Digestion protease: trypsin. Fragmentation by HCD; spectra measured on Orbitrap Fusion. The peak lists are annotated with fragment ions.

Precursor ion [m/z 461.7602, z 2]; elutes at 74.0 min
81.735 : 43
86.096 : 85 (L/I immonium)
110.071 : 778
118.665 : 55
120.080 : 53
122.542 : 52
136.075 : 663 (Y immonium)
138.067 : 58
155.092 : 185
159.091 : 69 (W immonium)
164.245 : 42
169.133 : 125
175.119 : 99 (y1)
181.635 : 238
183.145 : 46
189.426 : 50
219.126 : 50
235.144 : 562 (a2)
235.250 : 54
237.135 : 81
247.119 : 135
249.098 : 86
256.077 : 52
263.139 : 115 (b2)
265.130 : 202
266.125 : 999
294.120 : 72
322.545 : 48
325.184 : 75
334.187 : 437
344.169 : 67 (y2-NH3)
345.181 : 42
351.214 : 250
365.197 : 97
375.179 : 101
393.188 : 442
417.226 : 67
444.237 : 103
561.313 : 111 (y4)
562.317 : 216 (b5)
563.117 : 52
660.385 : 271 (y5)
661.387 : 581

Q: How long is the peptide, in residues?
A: A total of 7 residues.

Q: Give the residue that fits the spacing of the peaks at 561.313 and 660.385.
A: That is a gap of 99.072, so it matches valine (V) (residue mass 99.068).

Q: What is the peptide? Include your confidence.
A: YVVSLWR, probability 85%

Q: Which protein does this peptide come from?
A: DUF7906 domain-containing protein (AXX17_At5g57430, A0A178UTU7), residues 856 to 862; number of other genes with the same peptide: 4.

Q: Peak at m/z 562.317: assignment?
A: Peak at m/z 562.317, assigned b5: the first 5 residues (YVVSL), charge 1+.

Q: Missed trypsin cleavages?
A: No missed sites.